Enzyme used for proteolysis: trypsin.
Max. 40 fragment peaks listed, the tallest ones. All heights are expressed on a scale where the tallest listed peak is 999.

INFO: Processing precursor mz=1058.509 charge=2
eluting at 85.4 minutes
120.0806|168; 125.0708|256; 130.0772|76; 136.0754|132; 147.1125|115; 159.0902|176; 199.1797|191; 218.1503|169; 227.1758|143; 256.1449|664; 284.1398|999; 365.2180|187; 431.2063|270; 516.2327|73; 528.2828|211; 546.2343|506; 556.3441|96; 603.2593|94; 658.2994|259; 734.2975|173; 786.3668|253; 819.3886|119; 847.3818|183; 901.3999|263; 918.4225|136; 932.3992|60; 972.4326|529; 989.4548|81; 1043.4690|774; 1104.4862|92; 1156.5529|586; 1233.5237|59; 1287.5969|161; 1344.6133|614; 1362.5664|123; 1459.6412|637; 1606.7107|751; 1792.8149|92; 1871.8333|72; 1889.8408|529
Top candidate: LLPWFDGMLAADEEYFAK (0.99)
Chemical formula: C101H142N20O28S; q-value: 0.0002
Interpreted peaks: 120.0806 imm F | 136.0754 imm Y | 147.1125 y1 | 159.0902 imm W | 199.1797 a2 | 218.1503 y2 | 227.1758 b2 | 256.1449 internal-PW-CO | 284.1398 internal-PW | 365.2180 y3 | 431.2063 internal-PWF | 528.2828 y4 | 546.2343 internal-PWFD | 603.2593 internal-PWFDG | 734.2975 internal-PWFDGM | 786.3668 y6 | 901.3999 y7 | 972.4326 y8 | 1043.4690 y9 | 1156.5529 y10 | 1287.5969 y11 | 1344.6133 y12 | 1459.6412 y13 | 1606.7107 y14 | 1871.8333 y16-H2O | 1889.8408 y16